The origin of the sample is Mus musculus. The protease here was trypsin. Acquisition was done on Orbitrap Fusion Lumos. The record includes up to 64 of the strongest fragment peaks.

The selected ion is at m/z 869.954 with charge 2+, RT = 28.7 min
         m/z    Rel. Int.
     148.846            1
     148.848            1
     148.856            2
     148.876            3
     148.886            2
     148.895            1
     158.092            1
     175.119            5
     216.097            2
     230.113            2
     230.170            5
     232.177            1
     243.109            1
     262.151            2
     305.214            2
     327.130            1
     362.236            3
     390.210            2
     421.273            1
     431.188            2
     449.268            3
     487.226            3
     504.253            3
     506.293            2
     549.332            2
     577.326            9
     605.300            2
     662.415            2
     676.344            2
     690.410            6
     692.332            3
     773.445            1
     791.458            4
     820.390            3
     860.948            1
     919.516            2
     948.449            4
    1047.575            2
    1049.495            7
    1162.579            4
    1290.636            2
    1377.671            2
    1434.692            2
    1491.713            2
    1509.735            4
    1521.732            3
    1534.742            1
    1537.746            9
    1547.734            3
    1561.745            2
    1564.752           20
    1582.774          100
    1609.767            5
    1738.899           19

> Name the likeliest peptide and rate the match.
[TMTpro]-GSQITQQSTNQSR - 99%

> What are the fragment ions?
mz,ion
158.092,y1-NH3+
175.119,y1+
262.151,y2+
305.214,intact tag
362.236,b1+
390.210,y3+
421.273,a2+
431.188,internal-QSTN
449.268,b2+
487.226,y4-NH3+
504.253,y4+
549.332,a3+
577.326,b3+
605.300,y5+
662.415,a4+
690.410,b4+
692.332,y6+
773.445,b5-H2O+
791.458,b5+
820.390,y7+
860.948,precursor-H2O++
919.516,b6+
948.449,y8+
1047.575,b7+
1049.495,y9+
1162.579,y10+
1290.636,y11+
1377.671,y12+
1738.899,precursor+

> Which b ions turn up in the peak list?
b1, b2, b3, b4, b5, b6 and b7.

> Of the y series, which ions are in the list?
y1, y2, y3, y4, y5, y6, y7, y8, y9, y10, y11 and y12.